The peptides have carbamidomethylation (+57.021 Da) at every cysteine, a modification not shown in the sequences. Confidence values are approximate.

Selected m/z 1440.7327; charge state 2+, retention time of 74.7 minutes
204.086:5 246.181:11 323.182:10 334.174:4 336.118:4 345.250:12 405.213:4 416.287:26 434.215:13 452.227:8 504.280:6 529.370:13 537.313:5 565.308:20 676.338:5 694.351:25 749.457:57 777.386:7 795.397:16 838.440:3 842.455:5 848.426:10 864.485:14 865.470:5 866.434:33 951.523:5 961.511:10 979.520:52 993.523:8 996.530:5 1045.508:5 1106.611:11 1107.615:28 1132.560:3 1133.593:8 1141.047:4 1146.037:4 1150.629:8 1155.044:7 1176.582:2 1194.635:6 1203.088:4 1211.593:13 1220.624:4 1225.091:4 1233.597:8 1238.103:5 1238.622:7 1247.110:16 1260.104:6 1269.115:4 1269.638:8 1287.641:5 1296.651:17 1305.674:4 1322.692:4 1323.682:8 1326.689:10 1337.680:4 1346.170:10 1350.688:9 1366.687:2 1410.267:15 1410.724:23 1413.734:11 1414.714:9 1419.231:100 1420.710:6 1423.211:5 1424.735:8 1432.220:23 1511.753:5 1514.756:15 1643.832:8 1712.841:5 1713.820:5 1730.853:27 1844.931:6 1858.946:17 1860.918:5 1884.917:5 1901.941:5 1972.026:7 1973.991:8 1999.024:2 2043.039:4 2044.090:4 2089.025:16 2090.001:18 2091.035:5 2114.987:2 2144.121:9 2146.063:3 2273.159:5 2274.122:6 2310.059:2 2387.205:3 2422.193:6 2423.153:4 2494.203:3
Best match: HGKEIETAIK[Carbamyl]SETSGYLEDGYLAVVK
Confidence: strong, 90%
Lower-ranked matches: none close
Mods: carbamylation on K10 | Calculated monoisotopic mass: 2879.4553 Da | Precursor mass error: -1.5 ppm | Cleavages seen: 20 of 25 | Protein match: Annexin (DPMN_098065, A0A9D4R6A9) | Position in protein: 226-251 | Organism: Dreissena polymorpha | Measured neutral mass: 2879.451 Da
Annotation: 246.181 y2 | 323.182 b3 | 334.174 internal GYL | 336.118 internal DGY | 345.250 y3 | 405.213 internal GYLA | 416.287 y4 | 434.215 b4-H2O | 452.227 b4 | 529.370 y5 | 537.313 a5 | 565.308 b5 | 676.338 b6-H2O | 694.351 b6 | 749.457 y7 | 777.386 b7-H2O | 795.397 b7 | 838.440 a8 | 848.426 b8-H2O | 864.485 y8 | 866.434 b8 | 951.523 a9 | 961.511 b9-H2O | 979.520 b9 | 993.523 y9 | 1106.611 y10 | 1133.593 b10-NH3 | 1150.629 b10 | 1220.624 b11-NH3 | 1260.104 b23-NH3++ | 1326.689 y12 | 1366.687 b12 | 1413.734 y13 | 1432.220 precursor-NH3++ | 1514.756 y14 | 1643.832 y15 | 1712.841 y16-H2O | 1713.820 y16-NH3 | 1730.853 y16 | 1884.917 y17-NH3 | 1901.941 y17 | 2114.987 b19-NH3

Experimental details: Origin (species): Dreissena polymorpha. Proteins were proteolysed with trypsin. Instrument: Q Exactive HF.